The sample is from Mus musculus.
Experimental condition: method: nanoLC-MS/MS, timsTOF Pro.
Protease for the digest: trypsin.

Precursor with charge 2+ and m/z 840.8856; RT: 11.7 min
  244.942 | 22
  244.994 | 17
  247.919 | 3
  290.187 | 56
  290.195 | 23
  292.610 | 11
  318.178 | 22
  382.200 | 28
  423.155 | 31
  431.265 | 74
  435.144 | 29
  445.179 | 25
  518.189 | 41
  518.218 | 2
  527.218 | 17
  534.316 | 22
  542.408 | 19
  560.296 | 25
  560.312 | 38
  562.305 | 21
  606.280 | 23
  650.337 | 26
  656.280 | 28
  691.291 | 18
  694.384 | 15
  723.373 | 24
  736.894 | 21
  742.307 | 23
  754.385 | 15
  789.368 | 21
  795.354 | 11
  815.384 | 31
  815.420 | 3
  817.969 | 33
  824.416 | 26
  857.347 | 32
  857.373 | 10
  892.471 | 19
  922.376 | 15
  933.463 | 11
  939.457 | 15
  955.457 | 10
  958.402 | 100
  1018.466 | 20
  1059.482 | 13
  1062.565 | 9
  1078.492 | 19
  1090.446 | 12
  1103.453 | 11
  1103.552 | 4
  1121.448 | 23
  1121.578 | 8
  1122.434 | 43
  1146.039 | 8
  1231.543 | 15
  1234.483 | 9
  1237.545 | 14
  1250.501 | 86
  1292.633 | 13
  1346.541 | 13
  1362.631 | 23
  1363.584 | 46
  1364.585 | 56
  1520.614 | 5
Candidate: [Carbamidomethyl]-LFLEYTDSSYEEK, probability 75%
Observed mass: 1679.757 Da
Marked peaks:
mz,ion
857.347,y7
958.402,y8
1121.448,y9
1250.501,y10
1363.584,y11
318.178,b2
431.265,b3
560.312,b4
723.373,b5
824.416,b6
939.457,b7
1103.453,y9-H2O
1346.541,y11-NH3
290.187,a2
1364.585,y11 iso1